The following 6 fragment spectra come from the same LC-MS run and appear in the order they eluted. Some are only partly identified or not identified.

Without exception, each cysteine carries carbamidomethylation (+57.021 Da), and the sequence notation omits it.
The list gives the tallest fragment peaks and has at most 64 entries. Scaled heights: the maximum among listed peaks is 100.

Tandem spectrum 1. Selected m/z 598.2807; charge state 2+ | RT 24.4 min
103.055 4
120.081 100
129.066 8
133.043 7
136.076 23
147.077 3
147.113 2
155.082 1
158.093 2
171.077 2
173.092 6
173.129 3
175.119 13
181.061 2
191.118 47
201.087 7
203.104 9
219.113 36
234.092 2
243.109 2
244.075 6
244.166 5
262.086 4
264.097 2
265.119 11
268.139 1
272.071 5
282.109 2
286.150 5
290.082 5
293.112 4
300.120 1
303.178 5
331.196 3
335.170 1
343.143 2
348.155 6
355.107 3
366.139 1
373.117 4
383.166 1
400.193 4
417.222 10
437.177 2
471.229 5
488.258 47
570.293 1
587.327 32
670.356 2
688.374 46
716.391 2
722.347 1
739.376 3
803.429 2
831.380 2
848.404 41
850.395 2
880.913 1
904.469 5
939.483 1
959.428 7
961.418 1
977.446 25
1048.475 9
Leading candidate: FAECTVANQR, 0.99
Elemental formula: C49H78N16O17S
Monoisotopic mass: 1194.5452 Da
Cleavages seen: 9 of 9
Neutral mass: 1194.547 Da
Order not shown by the fragments: none
Ion assignments: 120.081: imm. F, 488.258: y4, 191.118: a2, 688.374: y6, 848.404: y7, 219.113: b2, 587.327: y5, 977.446: y8, 175.119: y1, 417.222: y3, 1048.475: y9, 201.087: AE internal, 133.043: imm. C(cam), 959.428: y8-H2O, 348.155: b3, 244.075: CT-H2O internal, 173.092: AE-CO internal, 286.150: y2-NH3, 290.082: EC internal, 272.071: EC-H2O internal, 303.178: y2, 471.229: y4-NH3, 400.193: y3-NH3, 262.086: CT internal, 831.380: y7-NH3, 234.092: CT-CO internal, 243.109: NQ internal, 158.093: y1-NH3
Likely also present: YETSGGASLSPK, 2+, precursor 598.80. Ions: 147.113: y1, 244.166: y2, 293.112: b2, 331.196: y3, 716.391: y8, 803.429: y9, 904.469: y10

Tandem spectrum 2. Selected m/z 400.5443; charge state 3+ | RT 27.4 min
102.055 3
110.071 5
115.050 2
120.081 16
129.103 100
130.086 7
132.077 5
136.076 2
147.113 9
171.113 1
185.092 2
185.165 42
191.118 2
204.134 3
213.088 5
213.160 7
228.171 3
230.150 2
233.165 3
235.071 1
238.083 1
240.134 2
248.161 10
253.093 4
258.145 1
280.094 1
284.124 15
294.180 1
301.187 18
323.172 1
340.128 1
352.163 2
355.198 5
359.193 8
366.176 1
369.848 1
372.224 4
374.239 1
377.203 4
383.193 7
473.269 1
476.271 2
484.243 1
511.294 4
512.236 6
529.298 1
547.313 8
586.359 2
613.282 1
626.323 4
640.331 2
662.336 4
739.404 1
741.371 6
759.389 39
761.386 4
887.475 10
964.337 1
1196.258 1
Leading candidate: NQAFIDHVQK, 0.90
Elemental formula: C53H82N16O16
Monoisotopic mass: 1198.6095 Da
Cleavages seen: 5 of 9
Neutral mass: 1198.611 Da
Order not shown by the fragments: N1-F4, V8-Q9
Ion assignments: 129.103: y1-H2O, 120.081: imm. F, 147.113: y1, 130.086: y1-NH3, 110.071: imm. H, 511.294: y4, 626.323: y5, 739.404: y6, 374.239: y3, 258.145: y2-NH3
Likely also present: VLVKPDAVETK, 3+, precursor 400.24. Ions: 213.160: b2, 248.161: y2, 377.203: y3, 476.271: y4, 662.336: y6, 759.389: y7, 887.475: y8

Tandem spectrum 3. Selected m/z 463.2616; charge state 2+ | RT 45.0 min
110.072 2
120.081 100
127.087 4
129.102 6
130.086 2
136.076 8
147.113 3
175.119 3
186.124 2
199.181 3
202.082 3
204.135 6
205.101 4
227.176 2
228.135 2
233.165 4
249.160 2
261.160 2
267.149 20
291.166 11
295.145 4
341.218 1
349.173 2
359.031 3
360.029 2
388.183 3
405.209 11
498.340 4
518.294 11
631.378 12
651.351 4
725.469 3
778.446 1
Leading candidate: FFILNSGK, 0.99
Elemental formula: C45H68N10O11
Monoisotopic mass: 924.5069 Da
Cleavages seen: 7 of 7
Neutral mass: 924.509 Da
Order not shown by the fragments: none
Ion assignments: 120.081: imm. F, 267.149: a2, 631.378: y6, 291.166: y3, 405.209: y4, 518.294: y5, 129.102: y1-H2O, 204.135: y2, 233.165: FI-CO internal, 295.145: b2, 202.082: NS internal, 147.113: y1, 388.183: y4-NH3, 199.181: IL-CO internal, 261.160: FI internal, 227.176: IL internal, 228.135: LN internal, 130.086: y1-NH3, 186.124: y2-H2O, 778.446: y7, 341.218: ILN internal

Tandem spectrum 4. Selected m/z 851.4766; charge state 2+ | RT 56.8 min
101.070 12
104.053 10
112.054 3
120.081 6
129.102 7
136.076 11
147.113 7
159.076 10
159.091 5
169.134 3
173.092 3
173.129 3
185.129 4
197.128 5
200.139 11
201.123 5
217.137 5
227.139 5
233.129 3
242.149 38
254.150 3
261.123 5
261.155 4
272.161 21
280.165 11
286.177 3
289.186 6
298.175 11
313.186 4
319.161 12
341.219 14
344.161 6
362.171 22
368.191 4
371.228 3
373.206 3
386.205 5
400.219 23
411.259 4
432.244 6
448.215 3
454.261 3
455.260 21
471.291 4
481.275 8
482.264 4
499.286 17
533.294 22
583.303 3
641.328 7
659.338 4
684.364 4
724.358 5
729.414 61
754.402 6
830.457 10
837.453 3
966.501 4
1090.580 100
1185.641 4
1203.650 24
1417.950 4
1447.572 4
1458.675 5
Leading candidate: SAIQVLPYTPVTIGDK, 0.99
Elemental formula: C78H128N18O24
Monoisotopic mass: 1700.9349 Da
Cleavages seen: 11 of 15
Neutral mass: 1700.939 Da
Order not shown by the fragments: S1-A2, P7-Y8, P10-V11, G14-D15
Ion assignments: 1090.580: y10, 729.414: y7, 242.149: IQ internal, 1203.650: y11, 400.219: b4, 533.294: y5, 362.171: PYT internal, 272.161: b3, 499.286: b5, 341.219: IQV internal, 101.070: imm. Q, 319.161: y3, 298.175: TPV internal, 280.165: TPV-H2O internal, 136.076: imm. Y, 159.076: b2, 830.457: y8, 481.275: b5-H2O, 129.102: y1-H2O, 147.113: y1, 432.244: y4, 344.161: PYT-H2O internal, 261.123: PY internal, 197.128: PV internal, 201.123: VT internal, 471.291: a5, 411.259: PVTI internal, 1185.641: y11-H2O, 185.129: AI internal, 482.264: b5-NH3, 659.338: PYTPVT internal, 313.186: AIQ internal, 169.134: PV-CO internal, 254.150: b3-H2O, 233.129: PY-CO internal, 173.129: VT-CO internal, 371.228: VTIG internal

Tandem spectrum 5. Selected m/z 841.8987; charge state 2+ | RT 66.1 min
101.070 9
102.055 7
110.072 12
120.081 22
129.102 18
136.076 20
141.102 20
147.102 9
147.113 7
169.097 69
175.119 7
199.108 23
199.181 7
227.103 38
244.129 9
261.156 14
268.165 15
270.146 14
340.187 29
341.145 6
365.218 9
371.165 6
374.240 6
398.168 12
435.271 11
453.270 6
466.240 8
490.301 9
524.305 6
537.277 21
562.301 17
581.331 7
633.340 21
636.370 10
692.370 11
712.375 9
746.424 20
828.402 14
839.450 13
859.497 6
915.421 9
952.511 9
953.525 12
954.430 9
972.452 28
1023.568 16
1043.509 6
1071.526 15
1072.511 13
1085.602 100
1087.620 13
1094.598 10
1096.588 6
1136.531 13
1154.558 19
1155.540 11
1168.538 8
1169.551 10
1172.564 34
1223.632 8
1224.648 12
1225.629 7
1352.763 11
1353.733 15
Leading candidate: ETQGVYSFGAMFFAK, 0.60 or another sequence or form, 0.40
Neutral mass: 1681.783 Da
Ion assignments: 120.081: imm. F, 136.076: imm. Y, 129.102: y1-H2O, 398.168: b4-H2O, 1169.551: y10 M+1, 365.218: y3, 101.070: imm. Q, 1168.538: y10, 147.113: y1, 102.055: a1, 341.145: b3-H2O
Likely also present: LNTHASGFSGVTPAVPEILAGMLNK, 3+, precursor 842.11. Ions: 261.156: y2, 374.240: y3, 466.240: b4, 537.277: b5, 562.301: y5, 633.340: y6, 746.424: y7, 828.402: b8, 972.452: b10, 1071.526: b11, 1085.602: y10, 1172.564: b12, 1352.763: y13

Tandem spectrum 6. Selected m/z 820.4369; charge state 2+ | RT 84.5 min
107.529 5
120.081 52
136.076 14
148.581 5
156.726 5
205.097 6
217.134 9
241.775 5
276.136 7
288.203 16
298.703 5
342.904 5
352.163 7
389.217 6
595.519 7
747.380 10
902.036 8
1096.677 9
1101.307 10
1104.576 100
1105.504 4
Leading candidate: FGFALPFLGWTDLR, 0.90
Elemental formula: C82H114N18O18
Monoisotopic mass: 1638.8558 Da
Cleavages seen: 5 of 13
Neutral mass: 1638.859 Da
Order not shown by the fragments: F1-G2, A4-L5, P6-L8, G9-D12, L13-R14
Ion assignments: 1104.576: y9, 120.081: imm. F, 288.203: y2, 747.380: y6, 276.136: GFA internal, 352.163: b3, 389.217: GFAL internal, 205.097: b2

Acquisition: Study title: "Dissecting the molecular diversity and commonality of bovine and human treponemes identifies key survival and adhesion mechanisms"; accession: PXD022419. The sample: organism: Treponema pedis; material: cell pellet. The enzyme used for digestion was trypsin. Mass spectrometer: Q Exactive.